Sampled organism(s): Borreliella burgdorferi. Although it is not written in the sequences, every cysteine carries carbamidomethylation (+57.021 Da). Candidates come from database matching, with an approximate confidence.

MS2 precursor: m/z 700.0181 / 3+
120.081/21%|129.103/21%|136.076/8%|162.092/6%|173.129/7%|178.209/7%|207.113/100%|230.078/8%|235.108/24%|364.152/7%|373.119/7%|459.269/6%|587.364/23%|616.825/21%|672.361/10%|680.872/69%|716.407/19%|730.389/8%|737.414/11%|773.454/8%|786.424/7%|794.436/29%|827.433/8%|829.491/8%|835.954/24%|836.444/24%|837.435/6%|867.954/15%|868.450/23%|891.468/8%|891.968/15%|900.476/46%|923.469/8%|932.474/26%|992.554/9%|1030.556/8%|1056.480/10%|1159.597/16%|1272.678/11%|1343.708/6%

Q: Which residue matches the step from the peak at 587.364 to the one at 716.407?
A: Observed difference: 129.043. Matching residue: glutamate (E). Residue mass: 129.043.

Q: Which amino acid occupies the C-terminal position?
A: The residue is lysine (K).

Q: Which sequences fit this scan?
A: SFEM[Oxidation]NIPRDYLEGLNRK, 99%

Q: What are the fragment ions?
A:
mz,ion
207.11,a2
680.87,y11++
900.48,y15-CH4SO++
794.44,y13++
932.47,y15++
836.44,y14-CH4SO++ isotope
835.95,y14-CH4SO++
235.11,b2
587.36,y5
868.45,y14++ isotope
120.08,imm. F
129.10,y1-H2O
716.41,y6
867.95,y14++
737.41,y12++
672.36,y11-NH3++
992.55,y8
136.08,imm. Y
829.49,y7
923.47,y15-H2O++
364.15,b3
1343.71,y11-NH3